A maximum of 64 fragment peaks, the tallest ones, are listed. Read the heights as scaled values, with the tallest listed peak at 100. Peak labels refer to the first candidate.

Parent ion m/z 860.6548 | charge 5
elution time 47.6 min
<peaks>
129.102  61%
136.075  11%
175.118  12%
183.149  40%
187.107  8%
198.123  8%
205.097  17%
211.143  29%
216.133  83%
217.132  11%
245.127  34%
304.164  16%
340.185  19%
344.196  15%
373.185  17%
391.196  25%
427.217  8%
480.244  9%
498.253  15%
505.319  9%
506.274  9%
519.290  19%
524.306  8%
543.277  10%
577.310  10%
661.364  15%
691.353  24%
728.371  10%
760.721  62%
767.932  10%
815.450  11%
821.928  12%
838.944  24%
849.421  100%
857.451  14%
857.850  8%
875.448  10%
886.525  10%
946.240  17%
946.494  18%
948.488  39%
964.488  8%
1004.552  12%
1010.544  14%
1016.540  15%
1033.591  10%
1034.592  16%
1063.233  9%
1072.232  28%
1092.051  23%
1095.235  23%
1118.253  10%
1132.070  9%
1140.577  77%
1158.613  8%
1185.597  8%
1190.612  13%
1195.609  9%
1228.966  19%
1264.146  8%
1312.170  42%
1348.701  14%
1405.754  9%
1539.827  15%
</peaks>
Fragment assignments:
y1 +R	175.118
y4 +MSI	506.274
y5 +A	577.310
y6 +N	691.353
y8 +SA	849.421
y9 +V	948.488
y10++ +H	543.277
y17++	964.488
y20++ +PSA	1092.051
y20+++	728.371
y21++ +P	1140.577
y21+++	760.721
y24++ +PFV	1312.170
y30+++	1095.235
b2 +FG	205.097
b3 +V	304.164
b4 +S	391.196
b5 +K	519.290
b10	1016.540
b15	1539.827
b16++ +H	838.944
b19++ +PFV	1010.544
b25+++	857.451
b30+++	1072.232
y4-NH3++	245.127
y21-NH3++	1132.070
b4-H2O	373.185
internal-PL-CO	183.149
internal-VS	187.107
internal-SK-H2O	198.123
internal-PL	211.143
internal-SK	216.133
internal-PLE	340.185
internal-PFV	344.196
internal-PLES	427.217
internal-PLESA	498.253
internal-PIIAE	524.306
internal-PIIAEH	661.364
immonium Y	136.075
ID: FGVSKPLESAPIIAEHPFVPPSAPTRPEVYHVSANAMSIR
Match confidence: good
Could also be: none
Mods: none | Molecular formula: C196H304N52O55S | Matched intensity: 74% | Protein match: Titin (TTN, Q8WZ42) | Position in protein: 29748-29787 | Residues whose order the peaks leave open: F1-G2, P6-A10, P11-E15, P17-V19, P21-A23, P24-T25, R26-Y30, S33-A34, M37-I39

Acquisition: The sample was taken from Homo sapiens. The sample: clinical group: histologically normal; time: fetal; material: heart; extract: basic reversed-phase peptide fractionation; method: basic reversed-phase fractionation, LTQ Orbitrap Elite; fraction: 17. Digestion: trypsin. Fragmentation by HCD.